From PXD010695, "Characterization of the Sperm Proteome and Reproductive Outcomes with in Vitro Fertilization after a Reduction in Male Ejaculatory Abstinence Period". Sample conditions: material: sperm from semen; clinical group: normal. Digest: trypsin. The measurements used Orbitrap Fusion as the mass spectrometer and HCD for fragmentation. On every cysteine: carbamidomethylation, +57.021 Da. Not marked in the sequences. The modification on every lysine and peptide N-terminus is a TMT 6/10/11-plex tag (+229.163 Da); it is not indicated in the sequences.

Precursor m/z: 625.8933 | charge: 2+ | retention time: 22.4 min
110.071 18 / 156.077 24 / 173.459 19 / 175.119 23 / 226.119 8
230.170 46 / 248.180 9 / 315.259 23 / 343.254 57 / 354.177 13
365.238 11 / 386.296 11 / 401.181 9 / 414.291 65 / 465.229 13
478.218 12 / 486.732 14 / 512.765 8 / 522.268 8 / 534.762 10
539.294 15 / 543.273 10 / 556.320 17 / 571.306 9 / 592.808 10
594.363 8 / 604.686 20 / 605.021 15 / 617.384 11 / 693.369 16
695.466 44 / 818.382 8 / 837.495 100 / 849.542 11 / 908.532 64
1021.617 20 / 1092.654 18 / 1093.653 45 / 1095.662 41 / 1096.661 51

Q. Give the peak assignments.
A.
175.12  y1
556.32  y5
837.50  y8
908.53  y9
343.25  b1
414.29  b2
695.47  b5
849.54  b7
539.29  y5-NH3
315.26  a1
386.30  a2
617.38  p-NH3 2+
226.12  internal-APG
230.17  whole tag

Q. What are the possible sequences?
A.
* LAPIAPGINR	almost certain, 99%